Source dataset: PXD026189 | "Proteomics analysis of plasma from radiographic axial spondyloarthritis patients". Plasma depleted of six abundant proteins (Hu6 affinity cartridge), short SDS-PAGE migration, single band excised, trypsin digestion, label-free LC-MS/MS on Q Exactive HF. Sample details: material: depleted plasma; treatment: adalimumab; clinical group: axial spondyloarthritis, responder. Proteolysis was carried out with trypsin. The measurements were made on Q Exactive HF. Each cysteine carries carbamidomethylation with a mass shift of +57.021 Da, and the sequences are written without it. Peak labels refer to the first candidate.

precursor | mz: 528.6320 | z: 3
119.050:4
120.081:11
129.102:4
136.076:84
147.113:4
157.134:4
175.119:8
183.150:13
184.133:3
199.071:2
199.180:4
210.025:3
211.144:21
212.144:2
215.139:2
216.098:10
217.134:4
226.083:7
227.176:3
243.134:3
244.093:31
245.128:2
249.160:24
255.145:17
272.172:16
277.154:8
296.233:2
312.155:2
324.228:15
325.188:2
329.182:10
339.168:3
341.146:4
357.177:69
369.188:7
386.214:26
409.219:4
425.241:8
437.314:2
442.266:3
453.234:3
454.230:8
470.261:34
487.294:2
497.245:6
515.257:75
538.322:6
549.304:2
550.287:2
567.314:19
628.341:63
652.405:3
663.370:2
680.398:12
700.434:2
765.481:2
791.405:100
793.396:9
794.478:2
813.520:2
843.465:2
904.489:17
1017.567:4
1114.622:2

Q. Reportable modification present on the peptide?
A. No reportable modification.

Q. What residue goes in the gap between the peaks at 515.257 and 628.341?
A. The gap comes to 113.084. The residue that fits is leucine or isoleucine (L/I), residue mass 113.084.

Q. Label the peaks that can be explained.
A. 175.119 -> y(1)+ +R; 272.172 -> y(2)+ +P; 386.214 -> y(3)+ +N; 515.257 -> y(4)+ +E; 628.341 -> y(5)+ +L; 791.405 -> y(6)+ +Y; 904.489 -> y(7)+ +I; 1017.567 -> y(8)+ +L; 1114.622 -> y(9)+ +P; 244.093 -> b(2)+ +NE; 357.177 -> b(3)+ +L; 470.261 -> b(4)+ +I; 567.314 -> b(5)+ +P; 680.398 -> b(6)+ +L; 255.145 -> y(2)-NH3+; 369.188 -> y(3)-NH3+; 497.245 -> y(4)-H2O+; 226.083 -> b(2)-H2O+; 339.168 -> b(3)-H2O+; 453.234 -> b(4)-NH3+; 549.304 -> b(5)-H2O+; 550.287 -> b(5)-NH3+; 663.370 -> b(6)-NH3+; 216.098 -> a(2)+; 329.182 -> a(3)+; 442.266 -> a(4)+; 652.405 -> a(6)+; 183.150 -> int(IP-CO); 199.180 -> int(LI-CO); 211.144 -> int(IP); 215.139 -> int(EL-CO); 227.176 -> int(LI); 243.134 -> int(EL); 249.160 -> int(IY-CO); 277.154 -> int(IY); 324.228 -> int(LIP); 341.146 -> int(ENP); 437.314 -> int(LIPL); 454.230 -> int(LENP); 487.294 -> int(PLIY); 136.076 -> imm(Y)

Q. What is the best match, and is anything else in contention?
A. NELIPLIYLENPR - 99%